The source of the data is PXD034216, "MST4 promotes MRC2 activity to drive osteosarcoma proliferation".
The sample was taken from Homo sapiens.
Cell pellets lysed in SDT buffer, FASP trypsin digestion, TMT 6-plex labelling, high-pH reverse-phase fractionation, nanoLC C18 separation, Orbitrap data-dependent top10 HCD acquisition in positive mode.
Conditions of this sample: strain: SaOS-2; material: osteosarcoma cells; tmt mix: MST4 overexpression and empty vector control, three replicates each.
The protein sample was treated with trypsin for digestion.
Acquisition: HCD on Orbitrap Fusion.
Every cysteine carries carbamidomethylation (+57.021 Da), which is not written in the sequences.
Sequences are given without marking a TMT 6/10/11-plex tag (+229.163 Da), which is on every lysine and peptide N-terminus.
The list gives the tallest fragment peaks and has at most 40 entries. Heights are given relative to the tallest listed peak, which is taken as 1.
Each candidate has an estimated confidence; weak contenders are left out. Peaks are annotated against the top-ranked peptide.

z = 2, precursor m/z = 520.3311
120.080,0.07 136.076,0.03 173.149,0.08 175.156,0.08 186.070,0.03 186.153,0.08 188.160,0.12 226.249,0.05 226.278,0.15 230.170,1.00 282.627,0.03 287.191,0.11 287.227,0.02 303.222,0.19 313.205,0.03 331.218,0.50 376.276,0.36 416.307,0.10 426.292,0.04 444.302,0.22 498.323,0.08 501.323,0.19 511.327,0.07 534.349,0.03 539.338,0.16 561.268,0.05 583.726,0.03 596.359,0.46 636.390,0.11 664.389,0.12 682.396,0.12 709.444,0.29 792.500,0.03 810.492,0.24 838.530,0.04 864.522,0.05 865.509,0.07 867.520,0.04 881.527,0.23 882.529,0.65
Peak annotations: 444.30: y3; 331.22: b1; 596.36: b4; 709.44: b5; 426.29: y3-H2O; 498.32: y4-NH3; 303.22: a1; 511.33: precursor-H2O++; 230.17: intact tag
Suggested sequence: TPPAIRR
Match confidence: likely, 75%
Other contenders: nothing close